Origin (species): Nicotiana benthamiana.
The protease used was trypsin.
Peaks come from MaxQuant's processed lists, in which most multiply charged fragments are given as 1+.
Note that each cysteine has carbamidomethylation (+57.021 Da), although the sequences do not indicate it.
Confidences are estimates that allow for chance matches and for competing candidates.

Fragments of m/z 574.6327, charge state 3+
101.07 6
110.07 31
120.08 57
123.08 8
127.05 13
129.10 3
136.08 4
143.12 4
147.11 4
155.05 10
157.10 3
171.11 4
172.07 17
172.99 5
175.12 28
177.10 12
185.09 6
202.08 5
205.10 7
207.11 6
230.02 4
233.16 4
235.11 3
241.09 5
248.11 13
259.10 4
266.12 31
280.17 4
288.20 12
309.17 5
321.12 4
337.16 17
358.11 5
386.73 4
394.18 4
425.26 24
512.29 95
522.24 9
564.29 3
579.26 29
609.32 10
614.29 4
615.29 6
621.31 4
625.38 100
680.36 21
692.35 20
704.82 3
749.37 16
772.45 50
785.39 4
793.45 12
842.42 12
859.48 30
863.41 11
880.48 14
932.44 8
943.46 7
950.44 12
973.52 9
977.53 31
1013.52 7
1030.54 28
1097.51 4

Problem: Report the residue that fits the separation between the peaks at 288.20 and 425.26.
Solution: Taking the difference yields 137.06, in agreement with histidine (H), residue mass 137.06.

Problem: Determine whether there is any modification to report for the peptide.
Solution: None to report.

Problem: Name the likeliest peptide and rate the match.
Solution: GAHAGQGLGNSFLSHIR - high, 99%

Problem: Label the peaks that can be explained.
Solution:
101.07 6 a2
110.07 31 imm(H)
120.08 57 imm(F)
123.08 8 n/a
127.05 13 n/a
129.10 3 n/a
136.08 4 n/a
143.12 4 internal GL-CO
147.11 4 n/a
155.05 10 n/a
157.10 3 n/a
171.11 4 internal GL
172.07 17 internal GN
172.99 5 n/a
175.12 28 y1
177.10 12 n/a
185.09 6 n/a
202.08 5 internal NS
205.10 7 n/a
207.11 6 internal SF-CO
230.02 4 n/a
233.16 4 n/a
235.11 3 internal SF
241.09 5 internal GNS-H2O
248.11 13 b3-H2O
259.10 4 internal GNS
266.12 31 b3
280.17 4 n/a
288.20 12 y2
309.17 5 a4
321.12 4 n/a
337.16 17 b4
358.11 5 n/a
386.73 4 y6^2
394.18 4 b5
425.26 24 y3
512.29 95 y4
522.24 9 b6
564.29 3 n/a
579.26 29 b7
609.32 10 n/a
614.29 4 n/a
615.29 6 n/a
621.31 4 n/a
625.38 100 y5
680.36 21 n/a
692.35 20 b8
704.82 3 n/a
749.37 16 b9
772.45 50 y6
785.39 4 n/a
793.45 12 n/a
842.42 12 n/a
859.48 30 y7
863.41 11 b10
880.48 14 n/a
932.44 8 b11-H2O
943.46 7 n/a
950.44 12 b11
973.52 9 y8
977.53 31 n/a
1013.52 7 y9-NH3
1030.54 28 y9
1097.51 4 b12